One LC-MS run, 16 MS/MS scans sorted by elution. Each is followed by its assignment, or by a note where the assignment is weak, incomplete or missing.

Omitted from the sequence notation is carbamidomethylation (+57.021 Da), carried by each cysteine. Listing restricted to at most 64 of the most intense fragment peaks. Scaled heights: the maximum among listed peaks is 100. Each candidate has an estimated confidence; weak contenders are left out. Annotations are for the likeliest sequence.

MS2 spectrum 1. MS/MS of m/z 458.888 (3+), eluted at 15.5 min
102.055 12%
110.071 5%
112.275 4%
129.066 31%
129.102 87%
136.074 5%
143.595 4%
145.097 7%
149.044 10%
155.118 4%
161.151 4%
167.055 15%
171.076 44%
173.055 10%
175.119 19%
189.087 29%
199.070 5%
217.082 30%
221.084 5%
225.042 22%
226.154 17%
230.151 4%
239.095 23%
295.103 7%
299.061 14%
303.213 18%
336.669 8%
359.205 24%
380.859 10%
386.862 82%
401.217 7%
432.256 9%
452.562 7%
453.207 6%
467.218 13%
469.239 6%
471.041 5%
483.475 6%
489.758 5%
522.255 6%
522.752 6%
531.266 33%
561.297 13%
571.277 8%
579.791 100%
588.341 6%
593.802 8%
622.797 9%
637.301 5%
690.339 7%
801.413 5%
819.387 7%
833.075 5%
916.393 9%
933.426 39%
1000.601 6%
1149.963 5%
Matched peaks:
y1 +R 175.119
y2 +K 303.213
y3 +E 432.256
y4 +E 561.297
y5 +E 690.339
y6 +E 819.387
y7 +N 933.426
y7 2+ 467.218
y8 2+ +K 531.266
y9 2+ +P 579.791
y9 3+ 386.862
y10 2+ +D 637.301
b2 +TD 217.082
y2-NH3 2+ 143.595
y5-H2O 2+ 336.669
y7-NH3 916.393
y8-H2O 2+ 522.255
y8-NH3 2+ 522.752
y9-NH3 2+ 571.277
b2-H2O 199.070
a2 189.087
parent-NH3 3+ 453.207
int(PK) 226.154
int(PKNE) 469.239
imm E 102.055
Call: TDPKNEEEEKR
Confidence: 99%
Modifications: none; Formula: C55H91N17O24; Theoretical neutral mass: 1373.6423 Da; Backbone bonds with an ion: 10 of 10; Precursor neutral mass: 1373.642 Da

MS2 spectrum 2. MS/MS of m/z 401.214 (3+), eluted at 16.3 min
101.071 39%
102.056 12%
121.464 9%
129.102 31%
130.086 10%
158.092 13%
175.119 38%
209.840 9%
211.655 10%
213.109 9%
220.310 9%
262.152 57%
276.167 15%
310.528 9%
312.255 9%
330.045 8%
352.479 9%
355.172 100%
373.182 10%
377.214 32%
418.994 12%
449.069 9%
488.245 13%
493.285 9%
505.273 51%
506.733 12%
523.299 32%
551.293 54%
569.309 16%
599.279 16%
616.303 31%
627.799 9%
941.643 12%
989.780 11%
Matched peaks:
y1 +R 175.119
y2 +T 276.167
y3 +T 377.214
y4 +Q 505.273
y8 2+ 493.285
b3 +ESR 373.182
b5 +PV 569.309
y1-NH3 158.092
y4-NH3 488.245
y5-NH3 616.303
b3-H2O 355.172
b5-H2O 551.293
a1 102.056
imm Q 101.071
Call: ESRPVQQTTR
Confidence: 99%
Modifications: none; Formula: C48H84N18O18; Theoretical neutral mass: 1200.6211 Da; Backbone bonds with an ion: 7 of 9; Precursor neutral mass: 1200.620 Da

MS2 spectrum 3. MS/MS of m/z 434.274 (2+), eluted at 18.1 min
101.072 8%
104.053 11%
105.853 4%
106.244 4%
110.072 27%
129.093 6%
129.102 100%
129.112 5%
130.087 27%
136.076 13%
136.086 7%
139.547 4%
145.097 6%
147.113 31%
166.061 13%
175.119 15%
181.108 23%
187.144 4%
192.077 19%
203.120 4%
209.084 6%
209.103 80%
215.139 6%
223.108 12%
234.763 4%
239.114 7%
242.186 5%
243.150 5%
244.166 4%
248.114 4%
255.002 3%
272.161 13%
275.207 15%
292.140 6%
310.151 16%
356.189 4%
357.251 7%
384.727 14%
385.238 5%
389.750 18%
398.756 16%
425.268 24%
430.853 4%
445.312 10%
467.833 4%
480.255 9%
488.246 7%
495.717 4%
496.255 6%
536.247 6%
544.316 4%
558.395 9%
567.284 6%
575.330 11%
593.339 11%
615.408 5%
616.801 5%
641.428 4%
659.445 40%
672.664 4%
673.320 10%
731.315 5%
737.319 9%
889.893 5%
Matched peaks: nothing assigned
Call: no confident match
Precursor neutral mass: 866.533 Da

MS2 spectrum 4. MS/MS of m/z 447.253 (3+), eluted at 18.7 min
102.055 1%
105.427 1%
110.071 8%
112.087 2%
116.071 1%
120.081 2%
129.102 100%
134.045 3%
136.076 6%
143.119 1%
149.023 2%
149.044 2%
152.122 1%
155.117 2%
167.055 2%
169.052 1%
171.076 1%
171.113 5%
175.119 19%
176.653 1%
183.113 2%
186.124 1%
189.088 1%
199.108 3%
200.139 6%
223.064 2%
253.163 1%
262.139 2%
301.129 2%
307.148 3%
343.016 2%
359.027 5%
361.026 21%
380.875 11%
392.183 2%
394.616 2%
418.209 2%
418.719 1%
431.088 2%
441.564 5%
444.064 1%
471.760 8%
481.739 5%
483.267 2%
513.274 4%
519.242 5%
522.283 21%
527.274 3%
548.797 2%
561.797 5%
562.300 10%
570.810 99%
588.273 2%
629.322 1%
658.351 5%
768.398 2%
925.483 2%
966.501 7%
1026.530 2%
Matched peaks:
y1 +R 175.119
y6 658.351
y9 2+ +GAR 471.760
y10 2+ +T 522.283
y11 2+ +P 570.810
y11 3+ 380.875
b2 +AK 200.139
y9-NH3 925.483
y10-NH3 1026.530
y10-H2O 2+ 513.274
y11-NH3 2+ 562.300
b2-NH3 183.113
int(PT-CO) 171.113
int(PT) 199.108
int(PTGAR) 483.267
imm R-NH3 112.087
Call: AKPTGARPSALDR
Confidence: 90%
Modifications: none; Formula: C56H98N20O18; Theoretical neutral mass: 1338.7368 Da; Backbone bonds with an ion: 5 of 12; Precursor neutral mass: 1338.737 Da

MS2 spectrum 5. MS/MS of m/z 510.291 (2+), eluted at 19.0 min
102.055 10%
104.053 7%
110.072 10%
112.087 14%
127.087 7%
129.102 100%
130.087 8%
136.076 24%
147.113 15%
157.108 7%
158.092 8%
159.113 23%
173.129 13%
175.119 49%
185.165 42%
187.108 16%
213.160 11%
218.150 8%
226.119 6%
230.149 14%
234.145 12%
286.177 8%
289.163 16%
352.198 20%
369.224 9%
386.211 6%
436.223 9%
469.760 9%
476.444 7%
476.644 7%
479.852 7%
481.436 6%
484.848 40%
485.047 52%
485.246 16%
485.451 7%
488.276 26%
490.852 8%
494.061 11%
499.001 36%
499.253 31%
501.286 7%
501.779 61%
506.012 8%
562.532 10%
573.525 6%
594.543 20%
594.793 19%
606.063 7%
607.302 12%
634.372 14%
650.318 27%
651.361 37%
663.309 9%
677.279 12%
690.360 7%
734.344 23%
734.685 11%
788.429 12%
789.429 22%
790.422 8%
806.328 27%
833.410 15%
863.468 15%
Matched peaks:
y1 +R 175.119
y3 +PP 369.224
y6 +PPA 634.372
y9 +GAT 863.468
b4 386.211
b7 +PPA 651.361
y1-H2O 157.108
y1-NH3 158.092
y3-NH3 352.198
y8-H2O 788.429
y8-NH3 789.429
parent-H2O 2+ 501.286
parent-NH3 2+ 501.779
imm R-NH3 112.087
Call: RGATPPAPPR
Confidence: 90%
Modifications: none; Formula: C44H74N16O12; Theoretical neutral mass: 1018.5672 Da; Backbone bonds with an ion: 4 of 9; Precursor neutral mass: 1018.567 Da

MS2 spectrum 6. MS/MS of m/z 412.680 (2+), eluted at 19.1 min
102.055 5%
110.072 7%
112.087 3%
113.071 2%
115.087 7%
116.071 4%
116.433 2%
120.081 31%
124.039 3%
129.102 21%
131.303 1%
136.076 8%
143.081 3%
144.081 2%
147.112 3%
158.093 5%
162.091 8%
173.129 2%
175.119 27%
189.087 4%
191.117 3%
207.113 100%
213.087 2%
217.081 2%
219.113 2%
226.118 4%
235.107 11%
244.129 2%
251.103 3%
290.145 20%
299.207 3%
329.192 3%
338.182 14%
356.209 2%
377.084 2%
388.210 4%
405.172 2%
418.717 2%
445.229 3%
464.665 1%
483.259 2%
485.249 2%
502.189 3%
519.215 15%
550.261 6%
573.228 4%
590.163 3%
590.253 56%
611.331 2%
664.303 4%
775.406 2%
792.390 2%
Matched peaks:
y1 +R 175.119
y2 +D 290.145
y3 +D 405.172
y4 +N 519.215
y5 +A 590.253
b2 +SF 235.107
y1-NH3 158.093
y4-NH3 502.189
y4-H2O 2+ 251.103
y5-NH3 573.228
a2 207.113
int(FA-CO) 191.117
int(FA) 219.113
imm R-NH3 112.087
imm F 120.081
Call: SFANDDR
Confidence: 99%
Modifications: none; Formula: C33H49N11O14; Theoretical neutral mass: 823.3460 Da; Backbone bonds with an ion: 5 of 6; Precursor neutral mass: 823.345 Da

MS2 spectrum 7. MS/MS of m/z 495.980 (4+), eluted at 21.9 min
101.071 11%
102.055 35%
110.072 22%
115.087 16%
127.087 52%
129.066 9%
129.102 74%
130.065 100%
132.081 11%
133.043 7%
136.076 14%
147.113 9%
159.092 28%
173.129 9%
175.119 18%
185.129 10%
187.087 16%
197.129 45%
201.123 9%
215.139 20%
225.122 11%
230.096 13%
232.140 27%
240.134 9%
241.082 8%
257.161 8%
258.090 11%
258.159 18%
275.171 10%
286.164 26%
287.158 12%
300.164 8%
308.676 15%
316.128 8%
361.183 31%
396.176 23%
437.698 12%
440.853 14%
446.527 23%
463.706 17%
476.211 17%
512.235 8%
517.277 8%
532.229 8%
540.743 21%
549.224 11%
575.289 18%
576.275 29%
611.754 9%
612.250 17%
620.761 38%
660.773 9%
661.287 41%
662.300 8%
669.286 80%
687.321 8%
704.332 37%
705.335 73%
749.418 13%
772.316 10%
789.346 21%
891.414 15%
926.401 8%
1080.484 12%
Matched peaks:
y1 +R 175.119
y2 +G 232.140
y3 +E 361.183
y4 +D 476.211
y6 +GQ 661.287
y7 +Q 789.346
y8 +H 926.401
y8 2+ 463.706
y9 2+ +P 512.235
y10 +G 1080.484
y10 2+ 540.743
y11 2+ +C 620.761
y12 2+ +P 669.286
y12 3+ 446.527
y4-NH3 2+ 230.096
y7-NH3 772.316
y10-NH3 2+ 532.229
y11-H2O 2+ 611.754
y11-NH3 2+ 612.250
y12-NH3 2+ 660.773
int(PCGPH) 549.224
imm Q 101.071
imm E 102.055
imm H 110.072
imm C(cam) 133.043
imm W 159.092
Call: VKEWTPCGPHQGQDEGR
Confidence: 99%
Modifications: only the fixed ones; Formula: C83H125N27O28S; Theoretical neutral mass: 1979.8908 Da; Backbone bonds with an ion: 11 of 16; Precursor neutral mass: 1979.891 Da

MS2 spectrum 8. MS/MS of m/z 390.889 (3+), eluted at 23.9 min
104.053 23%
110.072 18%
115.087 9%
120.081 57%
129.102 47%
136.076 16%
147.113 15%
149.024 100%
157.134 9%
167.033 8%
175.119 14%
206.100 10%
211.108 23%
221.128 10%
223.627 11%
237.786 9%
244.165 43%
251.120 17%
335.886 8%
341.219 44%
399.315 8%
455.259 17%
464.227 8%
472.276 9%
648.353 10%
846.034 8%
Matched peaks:
y1 +K 147.113
y2 +P 244.165
y3 +P 341.219
y4 +N 455.259
b4 472.276
y1-H2O 129.102
imm F 120.081
Call: LKETPFNPPK
Confidence: 99%
Modifications: none; Formula: C55H87N13O15; Theoretical neutral mass: 1169.6445 Da; Backbone bonds with an ion: 5 of 9; Precursor neutral mass: 1169.645 Da

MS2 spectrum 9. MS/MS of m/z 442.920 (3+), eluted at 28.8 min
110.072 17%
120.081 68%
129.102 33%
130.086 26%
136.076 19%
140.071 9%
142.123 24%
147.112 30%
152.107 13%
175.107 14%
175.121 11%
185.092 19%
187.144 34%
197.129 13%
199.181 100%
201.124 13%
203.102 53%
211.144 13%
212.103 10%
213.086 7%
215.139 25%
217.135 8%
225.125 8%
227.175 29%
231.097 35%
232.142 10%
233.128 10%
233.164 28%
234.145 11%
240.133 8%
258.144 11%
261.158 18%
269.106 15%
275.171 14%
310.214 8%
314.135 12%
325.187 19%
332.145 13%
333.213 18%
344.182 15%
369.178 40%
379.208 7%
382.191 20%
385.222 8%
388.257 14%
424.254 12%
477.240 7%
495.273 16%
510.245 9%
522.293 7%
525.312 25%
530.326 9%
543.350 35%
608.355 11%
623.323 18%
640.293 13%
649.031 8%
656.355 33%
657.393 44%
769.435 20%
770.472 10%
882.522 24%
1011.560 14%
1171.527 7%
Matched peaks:
y1 +K 147.112
y2 +Q 275.171
y3 +I 388.257
y4 +H 525.312
y5 +M 656.355
y6 +I 769.435
y6 2+ 385.222
y7 +L 882.522
y8 +E 1011.560
b2 +LT 215.139
y1-H2O 129.102
y1-NH3 130.086
y2-NH3 258.144
b2-H2O 197.129
a2 187.144
int(TTE-H2O) 314.135
int(TTE) 332.145
int(TEL) 344.182
int(HIQ) 379.208
int(IMH) 382.191
int(LIMH) 495.273
int(MHIQ) 510.245
imm H 110.072
Call: LTTELIMHIQK
Confidence: 99%
Modifications: none; Formula: C59H103N15O17S; Theoretical neutral mass: 1325.7377 Da; Backbone bonds with an ion: 9 of 10; Precursor neutral mass: 1325.738 Da
Likely co-fragmented peptide: LLNPLVSK (2+, m/z 442.28): b2 227.175, y2 234.145, y3 333.213, y5 543.350, y6 657.393, y7 770.472

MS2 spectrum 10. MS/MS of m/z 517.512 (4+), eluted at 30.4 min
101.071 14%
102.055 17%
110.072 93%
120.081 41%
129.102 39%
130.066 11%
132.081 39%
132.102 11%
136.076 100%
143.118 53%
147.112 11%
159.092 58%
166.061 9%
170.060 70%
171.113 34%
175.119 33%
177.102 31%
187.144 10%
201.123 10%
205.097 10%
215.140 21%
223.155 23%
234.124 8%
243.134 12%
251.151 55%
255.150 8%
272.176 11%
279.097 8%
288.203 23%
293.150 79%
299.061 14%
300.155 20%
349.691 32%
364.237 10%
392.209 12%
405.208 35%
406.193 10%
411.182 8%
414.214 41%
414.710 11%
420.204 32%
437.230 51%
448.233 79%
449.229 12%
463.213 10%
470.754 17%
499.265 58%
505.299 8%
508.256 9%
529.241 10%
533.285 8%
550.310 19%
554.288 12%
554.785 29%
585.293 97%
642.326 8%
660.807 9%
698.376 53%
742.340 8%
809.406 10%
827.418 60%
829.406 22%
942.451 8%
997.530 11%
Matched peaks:
y1 +R 175.119
y2 +I 288.203
y3 +C 448.233
y4 +H 585.293
y4 2+ 293.150
y5 +L 698.376
y5 2+ 349.691
y6 +E 827.418
y6 2+ 414.214
y7 2+ +I 470.754
y8 +G 997.530
y8 2+ 499.265
b3 +WLH 437.230
b4 +I 550.310
b6 2+ +YD 414.710
b7 +N 942.451
y6-H2O 809.406
y6-H2O 2+ 405.208
y9-H2O 2+ 554.288
y9-NH3 2+ 554.785
b7-NH3 2+ 463.213
a2 272.176
int(GI-CO) 143.118
int(GI) 171.113
int(IE-CO) 215.140
int(LH-CO) 223.155
int(IE) 243.134
int(LH) 251.151
int(YD) 279.097
int(GIE) 300.155
int(LHI) 364.237
int(LHC) 411.182
int(HIYD) 529.241
imm Q 101.071
imm E 102.055
imm H 110.072
imm Y 136.076
imm W 159.092
Call: WLHIYDNQGIELHCIR
Confidence: 99%
Modifications: only the fixed ones; Formula: C93H139N27O25S; Theoretical neutral mass: 2066.0156 Da; Backbone bonds with an ion: 12 of 15; Precursor neutral mass: 2066.019 Da

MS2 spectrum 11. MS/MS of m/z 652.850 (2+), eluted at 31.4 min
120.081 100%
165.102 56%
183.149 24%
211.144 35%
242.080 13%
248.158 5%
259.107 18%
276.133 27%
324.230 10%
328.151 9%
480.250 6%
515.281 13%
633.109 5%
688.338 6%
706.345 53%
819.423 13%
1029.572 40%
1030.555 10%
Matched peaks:
y2 +TK 248.158
y4 +TM 480.250
y6 +PE 706.345
y7 +L 819.423
y9 +PL 1029.572
y9 2+ 515.281
b2 +FQ 276.133
y6-H2O 688.338
b2-NH3 259.107
int(PL-CO) 183.149
int(PL) 211.144
int(PLL) 324.230
int(PET) 328.151
imm F 120.081
Call: FQPLLPETMTK
Confidence: 99%
Modifications: none; Formula: C60H97N13O17S; Theoretical neutral mass: 1303.6846 Da; Backbone bonds with an ion: 5 of 10; Precursor neutral mass: 1303.685 Da

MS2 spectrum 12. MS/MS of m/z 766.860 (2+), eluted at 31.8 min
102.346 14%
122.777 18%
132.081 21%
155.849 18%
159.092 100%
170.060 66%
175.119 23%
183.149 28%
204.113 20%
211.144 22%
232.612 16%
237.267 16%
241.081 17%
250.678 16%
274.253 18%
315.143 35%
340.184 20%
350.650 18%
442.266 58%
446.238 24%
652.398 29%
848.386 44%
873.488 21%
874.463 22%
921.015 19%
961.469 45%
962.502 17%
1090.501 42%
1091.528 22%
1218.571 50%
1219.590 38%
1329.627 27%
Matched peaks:
y1 +R 175.119
y4 +EAA 446.238
y7 +SWE 848.386
y8 +L 961.469
y9 +E 1090.501
y10 +Q 1218.571
b2 +WQ 315.143
imm W 159.092
Call: WQQELSWEEAAR
Confidence: 99%
Modifications: none; Formula: C68H97N19O22; Theoretical neutral mass: 1531.7056 Da; Backbone bonds with an ion: 6 of 11; Precursor neutral mass: 1531.705 Da

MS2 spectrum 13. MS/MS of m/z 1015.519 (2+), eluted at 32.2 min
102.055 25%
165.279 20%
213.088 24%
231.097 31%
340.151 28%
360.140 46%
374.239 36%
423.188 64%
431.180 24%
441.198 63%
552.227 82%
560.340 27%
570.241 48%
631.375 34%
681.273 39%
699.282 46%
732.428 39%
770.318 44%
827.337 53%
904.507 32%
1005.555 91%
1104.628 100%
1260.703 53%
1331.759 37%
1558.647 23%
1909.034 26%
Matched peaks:
y3 +NLK 374.239
y5 +SV 560.340
y6 +A 631.375
y7 +T 732.428
y9 +TA 904.507
y10 +T 1005.555
y11 +V 1104.628
y13 +GV 1260.703
y14 +A 1331.759
b3 +(-17.03)-QVE 340.151
b4 +T 441.198
b5 +E 570.241
b6 +E 699.282
b7 +A 770.318
b8 +G 827.337
b4-H2O 423.188
b5-H2O 552.227
b6-H2O 681.273
int(ET-H2O) 213.088
int(ET) 231.097
int(ETE) 360.140
int(TEEA) 431.180
imm E 102.055
Call: (-17.03)-QVETEEAGVVTTATASVNLK
Confidence: 99%
Modifications: cyclisation to pyroglutamate on the N-terminus; Formula: C86H144N22O34; Theoretical neutral mass: 2029.0215 Da; Backbone bonds with an ion: 13 of 19; Precursor neutral mass: 2029.023 Da

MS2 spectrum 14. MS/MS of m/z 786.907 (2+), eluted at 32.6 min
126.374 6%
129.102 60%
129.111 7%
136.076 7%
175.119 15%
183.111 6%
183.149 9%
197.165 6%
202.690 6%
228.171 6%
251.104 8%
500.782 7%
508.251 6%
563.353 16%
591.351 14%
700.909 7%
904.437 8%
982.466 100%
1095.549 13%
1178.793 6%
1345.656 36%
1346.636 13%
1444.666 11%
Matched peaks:
y1 +R 175.119
y4 +AFD 508.251
y8 982.466
y9 +L 1095.549
y11 +SY 1345.656
b2 +KV 228.171
b5 +SYL 591.351
a5 563.353
int(SY) 251.104
imm Y 136.076
Call: KVSYLPFTEAFDR
Confidence: 90%
Modifications: none; Formula: C74H109N17O21; Theoretical neutral mass: 1571.7984 Da; Backbone bonds with an ion: 5 of 12; Precursor neutral mass: 1571.799 Da

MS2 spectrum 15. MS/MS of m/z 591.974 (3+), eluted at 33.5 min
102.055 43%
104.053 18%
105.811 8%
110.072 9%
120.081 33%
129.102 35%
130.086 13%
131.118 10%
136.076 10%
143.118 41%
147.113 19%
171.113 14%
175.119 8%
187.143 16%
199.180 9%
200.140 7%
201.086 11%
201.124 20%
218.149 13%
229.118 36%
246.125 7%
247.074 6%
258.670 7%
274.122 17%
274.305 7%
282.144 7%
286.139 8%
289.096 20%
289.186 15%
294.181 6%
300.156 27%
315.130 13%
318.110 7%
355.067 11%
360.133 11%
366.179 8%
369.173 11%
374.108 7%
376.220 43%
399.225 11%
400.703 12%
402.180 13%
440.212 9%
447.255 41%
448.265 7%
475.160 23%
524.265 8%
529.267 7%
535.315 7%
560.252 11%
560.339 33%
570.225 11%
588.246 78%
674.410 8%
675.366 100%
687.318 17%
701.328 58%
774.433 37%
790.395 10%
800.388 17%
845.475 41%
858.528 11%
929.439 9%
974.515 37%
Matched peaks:
y1 +K 147.113
y2 +A 218.149
y3 +A 289.186
y4 +S 376.220
y5 +A 447.255
y6 +I 560.339
y7 +D 675.366
y8 +V 774.433
y9 +A 845.475
y10 +E 974.515
b2 +IC 274.122
b3 +Q 402.180
b5 +AD 588.246
b6 +I 701.328
b7 +V 800.388
b8 +E 929.439
y1-H2O 129.102
y1-NH3 130.086
y2-H2O 200.140
y2-NH3 201.124
a2 246.125
a5 560.252
int(AV-CO) 143.118
int(AV) 171.113
int(EA) 201.086
int(DI) 229.118
int(AVD) 286.139
int(CQ) 289.096
int(ADI) 300.156
int(QAD) 315.130
int(CQA) 360.133
int(ADIV) 399.225
int(CQAD) 475.160
imm E 102.055
Call: ICQADIVEAVDIASAAK
Confidence: 99%
Modifications: only the fixed ones; Formula: C75H128N20O27S; Theoretical neutral mass: 1772.8979 Da; Backbone bonds with an ion: 14 of 16; Precursor neutral mass: 1772.900 Da

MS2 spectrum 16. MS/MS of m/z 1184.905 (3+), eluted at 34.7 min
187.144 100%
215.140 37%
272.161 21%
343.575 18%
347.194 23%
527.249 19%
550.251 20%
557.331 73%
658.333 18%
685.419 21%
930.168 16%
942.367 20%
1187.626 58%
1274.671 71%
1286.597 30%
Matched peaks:
y3 +AEK 347.194
y5 +PI 557.331
y6 +K 685.419
y10 1187.626
y11 +S 1274.671
b2 +TL 215.140
b3 +G 272.161
b7 658.333
b6-H2O 527.249
a2 187.144
Call: TLGTDGLFLFSSLDTDGDM(+15.99)YISPEEFKPIAEK
Confidence: 90%
Modifications: oxidation on M19; Formula: C160H242N34O55S; Theoretical neutral mass: 3551.6905 Da; Backbone bonds with an ion: 8 of 31; Precursor neutral mass: 3551.693 Da

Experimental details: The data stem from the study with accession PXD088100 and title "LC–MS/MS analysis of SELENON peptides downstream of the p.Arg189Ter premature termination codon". The sample material stems from Homo sapiens. Sample conditions: strain: HEK293; material: cultured cells; genotype: expressing wild-type SELENON (FLAG-tagged); treatment: sodium selenite; dose: 1 µM; extract: whole-cell lysate, gel-separated. Digested with trypsin. Precursors were fragmented using HCD; instrument: Q Exactive.